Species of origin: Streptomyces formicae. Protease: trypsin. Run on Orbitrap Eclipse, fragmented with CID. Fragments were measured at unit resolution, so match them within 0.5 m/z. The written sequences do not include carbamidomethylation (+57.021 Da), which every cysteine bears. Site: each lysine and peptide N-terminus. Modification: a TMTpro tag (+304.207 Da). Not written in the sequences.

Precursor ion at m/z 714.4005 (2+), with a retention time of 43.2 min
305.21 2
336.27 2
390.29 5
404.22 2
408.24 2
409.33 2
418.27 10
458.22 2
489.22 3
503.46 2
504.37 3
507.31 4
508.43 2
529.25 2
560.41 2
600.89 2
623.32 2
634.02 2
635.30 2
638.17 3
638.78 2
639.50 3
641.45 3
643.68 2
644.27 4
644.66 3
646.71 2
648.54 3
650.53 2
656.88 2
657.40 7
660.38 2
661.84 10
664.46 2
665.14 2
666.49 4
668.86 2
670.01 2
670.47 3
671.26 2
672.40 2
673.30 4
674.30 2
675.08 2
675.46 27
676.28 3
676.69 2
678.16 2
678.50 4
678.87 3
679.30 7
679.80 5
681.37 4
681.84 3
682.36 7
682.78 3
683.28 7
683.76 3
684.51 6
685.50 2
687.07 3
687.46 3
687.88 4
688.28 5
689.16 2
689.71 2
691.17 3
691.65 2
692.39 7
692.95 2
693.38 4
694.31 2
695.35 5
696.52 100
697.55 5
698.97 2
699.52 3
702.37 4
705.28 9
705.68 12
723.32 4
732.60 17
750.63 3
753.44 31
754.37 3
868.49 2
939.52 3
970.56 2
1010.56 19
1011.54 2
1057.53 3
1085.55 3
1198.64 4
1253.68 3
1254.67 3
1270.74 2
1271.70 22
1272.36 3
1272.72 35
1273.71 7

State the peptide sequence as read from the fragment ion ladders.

A neutral mass of 1426.786 Da follows from the precursor at m/z 714.4005 with charge 2+.

y series from the C-terminal end, starting value H2O + H+ (19.018):
y(n) 696.52: +677.50 = an unresolved gap
y(n) 753.44: +56.92 = G
y(n) 868.49: +115.05 = D
y(n) 939.52: +71.03 = A
y(n) 1010.56: +71.04 = A
From the last y ion up to MH+: 417.23 = L/I with the terminal +304.21

From the N-terminus, the b series, with one proton (1.007) as its origin:
b1 418.27: +417.26 = L/I with the terminal +304.21
b3 560.41: +142.14 = maybe A + A
b4 675.46: +115.05 = D
b5 732.60: +57.14 = G
b7 970.56: +237.96 = maybe H + T; order not shown
b8 1057.53: +86.97 = S
b10 1253.68: +196.15 = maybe P + V; order not shown
Delta mass, final b ion to full peptide (MH+ minus water): 156.10 = R

The steps fix LAADG[237.96 Da]S[196.15 Da]R, where a mass stands for residues that they leave open. L is written for L/I.

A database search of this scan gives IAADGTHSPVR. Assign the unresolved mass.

Gap 237.96 -> TH (238.107)
Gap 196.15 -> PV (196.121)
Calculated mass 1426.785 Da; observed 1426.786 Da.

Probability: 99%
Explained peaks:
a1: 390.29
b1: 418.27
b3: 560.41
b4-18: 657.40
b4: 675.46
b4 M+1: 676.28
y6-18: 678.50
y6: 696.52
y6 M+1: 697.55
p-18(2+): 705.68
b5: 732.60
y7: 753.44
y7 M+1: 754.37
y8: 868.49
y9: 939.52
b7: 970.56
y10: 1010.56
y10 M+1: 1011.54
b8: 1057.53
b10: 1253.68
b10 M+1: 1254.67